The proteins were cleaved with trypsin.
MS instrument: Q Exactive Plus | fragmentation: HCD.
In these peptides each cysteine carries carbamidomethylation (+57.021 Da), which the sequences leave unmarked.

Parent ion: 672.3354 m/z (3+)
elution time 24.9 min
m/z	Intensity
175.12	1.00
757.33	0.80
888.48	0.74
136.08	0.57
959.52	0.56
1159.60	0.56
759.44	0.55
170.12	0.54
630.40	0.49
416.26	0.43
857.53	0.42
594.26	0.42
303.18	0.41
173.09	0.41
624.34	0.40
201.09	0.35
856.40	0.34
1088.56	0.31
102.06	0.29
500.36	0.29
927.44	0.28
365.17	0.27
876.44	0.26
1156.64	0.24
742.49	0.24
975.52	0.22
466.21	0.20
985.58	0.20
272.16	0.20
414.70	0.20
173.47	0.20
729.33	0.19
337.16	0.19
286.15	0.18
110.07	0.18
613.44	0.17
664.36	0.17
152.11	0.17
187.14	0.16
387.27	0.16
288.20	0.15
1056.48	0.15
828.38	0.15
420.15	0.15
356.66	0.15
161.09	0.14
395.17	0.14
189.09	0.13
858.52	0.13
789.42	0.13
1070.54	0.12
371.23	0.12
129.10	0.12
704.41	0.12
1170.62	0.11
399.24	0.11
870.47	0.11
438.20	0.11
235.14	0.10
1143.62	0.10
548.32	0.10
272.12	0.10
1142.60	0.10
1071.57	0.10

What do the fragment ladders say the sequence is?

Precursor m/z 672.3354 at 3+ works out to 2013.984 Da neutral mass.

y series, C-terminal residue first, counted from water plus a proton (19.018):
y1 175.12: +156.10 = R
y2 303.18: +128.06 = Q
y3 416.26: +113.08 = L/I
y? 630.40: +214.14 = maybe L/I + T; order not shown
y? 759.44: +129.04 = E
y? 888.48: +129.04 = E
y? 959.52: +71.04 = A
y? 1088.56: +129.04 = E
y? 1159.60: +71.04 = A
Step from the last y ion to MH+: 855.39 = a gap, not read here

Take a proton (1.007) as the start and read the b series from the N-terminus:
b? 337.16: +336.15 = a gap, not read here
b? 466.21: +129.05 = E
b? 594.26: +128.05 = Q
b? 757.33: +163.07 = Y
b? 856.40: +99.07 = V
b? 927.44: +71.04 = A
b? 1056.48: +129.04 = E

These singly charged ions give only part of the sequence: [gap 336.15]EQYVAEAEE[gap 214.14]LQR. L stands for leucine or isoleucine, which have the same mass.

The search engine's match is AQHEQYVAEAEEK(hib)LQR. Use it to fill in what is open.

Gap 336.15 -> AQH (336.155)
Gap 214.14 -> K(hib) (214.132)
Its calculated mass is 2013.976 Da, and the precursor gives 2013.984.

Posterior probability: 90%
Assigned peaks: 102.06 = imm E, 110.07 = imm H, 136.08 = imm Y, 173.09 = AE-CO internal, 175.12 = y1, 201.09 = AE internal, 272.12 = AEA internal, 286.15 = y2-NH3, 303.18 = y2, 337.16 = b3, 395.17 = QHE internal, 399.24 = y3-NH3, 416.26 = y3, 466.21 = b4, 594.26 = b5, 630.40 = y4, 729.33 = a6, 757.33 = b6, 759.44 = y5, 856.40 = b7, 870.47 = y6-H2O, 888.48 = y6, 927.44 = b8, 959.52 = y7, 1056.48 = b9, 1088.56 = y8, 1159.60 = y9